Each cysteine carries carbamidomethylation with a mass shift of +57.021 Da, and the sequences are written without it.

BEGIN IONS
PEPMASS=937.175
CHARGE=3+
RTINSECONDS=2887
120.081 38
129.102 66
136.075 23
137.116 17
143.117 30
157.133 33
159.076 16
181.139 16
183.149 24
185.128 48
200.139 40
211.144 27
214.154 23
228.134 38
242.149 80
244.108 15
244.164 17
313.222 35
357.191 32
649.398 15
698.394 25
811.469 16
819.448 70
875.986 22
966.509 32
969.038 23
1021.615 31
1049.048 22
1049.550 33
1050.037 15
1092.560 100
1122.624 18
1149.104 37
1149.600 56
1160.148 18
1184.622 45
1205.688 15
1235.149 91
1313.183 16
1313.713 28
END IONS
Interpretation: LAGVTALSCWLPLRASFPQGPIGGANR, 90%
Modifications: only the fixed ones; Intensity explained: 65%; Bond coverage: 11 of 26
Ions assigned: 120.081 = imm(F); 157.133 = a2; 159.076 = int(AS); 183.149 = int(LP-28); 185.128 = b2; 211.144 = int(LP); 214.154 = a3; 228.134 = int(AGV); 242.149 = b3; 819.448 = y16(2+); 875.986 = y17(2+); 966.509 = y10; 969.038 = y18(2+); 1049.048 = y19(2+); 1049.550 = y19(2+) M+1; 1092.560 = y20(2+); 1149.104 = y21(2+); 1149.600 = y21(2+) M+1; 1184.622 = y22(2+); 1235.149 = y23(2+); 1313.183 = y25(2+)

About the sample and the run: The sample derives from Homo sapiens. The sample: material: primary proximal tubular epithelial cells; method: SILAC spike-in (heavy reference), Q Exactive. Fragment ions were generated by HCD.